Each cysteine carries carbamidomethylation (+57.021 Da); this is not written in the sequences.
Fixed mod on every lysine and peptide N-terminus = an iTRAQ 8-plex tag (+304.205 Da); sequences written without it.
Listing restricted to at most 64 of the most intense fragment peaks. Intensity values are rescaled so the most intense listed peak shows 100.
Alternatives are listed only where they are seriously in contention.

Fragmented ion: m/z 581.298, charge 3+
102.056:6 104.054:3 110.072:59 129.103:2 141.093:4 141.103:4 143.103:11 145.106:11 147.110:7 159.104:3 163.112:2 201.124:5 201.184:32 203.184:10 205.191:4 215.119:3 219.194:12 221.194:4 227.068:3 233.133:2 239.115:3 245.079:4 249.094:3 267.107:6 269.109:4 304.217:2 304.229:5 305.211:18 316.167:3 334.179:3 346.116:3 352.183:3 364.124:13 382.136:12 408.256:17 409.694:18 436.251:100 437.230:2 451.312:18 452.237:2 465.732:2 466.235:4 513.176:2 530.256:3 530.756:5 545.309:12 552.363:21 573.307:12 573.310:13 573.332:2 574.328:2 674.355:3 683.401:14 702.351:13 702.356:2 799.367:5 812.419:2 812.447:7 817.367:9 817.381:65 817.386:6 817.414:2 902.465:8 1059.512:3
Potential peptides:
1) MHEDIEMTK (high, 99%)
Mods: only the fixed ones
Formula: C60[13C]14H124N18[15N]2O23S2
Share of listed intensity explained: 63%
Bonds covered: 8 of 8
Order not fixed by the main ion series: none
Explained peaks:
- imm E, 102.056
- imm M, 104.054
- imm H, 110.072
- int. HE-CO, 239.115
- int. HE, 267.107
- cleaved tag, 305.211
- int. HED-H2O, 364.124
- int. HED, 382.136
- a1, 408.256
- b1, 436.251
- y1, 451.312
- b5^2, 465.732
- b6^2, 530.256
- a2, 545.309
- y2, 552.363
- b2, 573.310
- a3, 674.355
- y3, 683.401
- b3, 702.356
- b4-H2O, 799.367
- y4, 812.447
- b4, 817.381
- b6, 1059.512

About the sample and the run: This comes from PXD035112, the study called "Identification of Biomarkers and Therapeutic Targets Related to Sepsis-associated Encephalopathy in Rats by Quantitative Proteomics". Sampled organism(s): Rattus norvegicus. Recorded for this sample: strain: Sprague-Dawley; material: whole brain tissue; time: 24 h after surgery; mixed groups: cecal ligation and puncture sepsis and sham surgery. Cleaved with trypsin. Instrument: TripleTOF 5600.